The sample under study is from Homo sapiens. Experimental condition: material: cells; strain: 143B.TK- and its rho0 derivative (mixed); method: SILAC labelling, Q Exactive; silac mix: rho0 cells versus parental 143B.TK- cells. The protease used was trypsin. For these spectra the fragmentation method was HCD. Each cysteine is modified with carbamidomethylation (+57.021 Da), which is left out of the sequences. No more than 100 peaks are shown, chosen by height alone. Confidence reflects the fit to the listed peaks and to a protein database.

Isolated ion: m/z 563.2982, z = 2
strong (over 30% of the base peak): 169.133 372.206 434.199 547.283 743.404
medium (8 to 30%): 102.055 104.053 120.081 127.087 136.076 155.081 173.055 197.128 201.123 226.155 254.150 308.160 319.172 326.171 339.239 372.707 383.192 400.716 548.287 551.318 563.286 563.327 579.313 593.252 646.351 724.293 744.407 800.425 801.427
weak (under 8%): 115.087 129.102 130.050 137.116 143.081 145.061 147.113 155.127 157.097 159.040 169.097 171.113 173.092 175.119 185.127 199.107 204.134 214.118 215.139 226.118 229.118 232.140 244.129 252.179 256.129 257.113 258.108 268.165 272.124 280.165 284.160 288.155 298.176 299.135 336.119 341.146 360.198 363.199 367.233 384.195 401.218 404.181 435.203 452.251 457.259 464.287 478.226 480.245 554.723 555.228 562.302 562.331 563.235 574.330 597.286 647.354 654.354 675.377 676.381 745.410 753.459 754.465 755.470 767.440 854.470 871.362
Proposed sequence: (pyro)-QTLGPVLDSGR (near certain)
Elemental formula: C48H80N14O17
Theoretical neutral mass: 1124.5826 Da
Precursor mass error: -0.7 ppm
Matched intensity: 68%
Cleavages seen: 9 of 10
Source protein: Oxysterol-binding protein-related protein 3 (OSBPL3, Q9H4L5)
Residues: 496-506
Annotated peaks: 127.087 -> internal GP-CO; 145.061 -> internal SG; 155.081 -> internal GP; 169.133 -> internal PV-CO; 171.113 -> internal LG; 175.119 -> y1+; 197.128 -> internal PV; 201.123 -> internal LD-CO; 215.139 -> internal TL; 229.118 -> internal LD; 232.140 -> y2+; 254.150 -> internal GPV; 268.165 -> internal LGP; 298.176 -> a3+; 308.160 -> b3-H2O+; 319.172 -> y3+; 326.171 -> b3+; 363.199 -> y7-H2O++; 367.233 -> internal LGPV; 372.206 -> y7++; 372.707 -> y7++ 13C; 383.192 -> b4+; 384.195 -> b4+ 13C; 400.716 -> y8++; 401.218 -> y8++ 13C; 434.199 -> y4+; 435.203 -> y4+ 13C; 452.251 -> a5+; 457.259 -> y9++; 480.245 -> b5+; 547.283 -> y5+; 548.287 -> y5+ 13C; 551.318 -> a6+; 579.313 -> b6+; 646.351 -> y6+; 647.354 -> y6+ 13C; 675.377 -> b7-NH3+; 676.381 -> b7-NH3+ 13C; 743.404 -> y7+; 744.407 -> y7+ 13C; 745.410 -> y7+ 13C2; 800.425 -> y8+; 801.427 -> y8+ 13C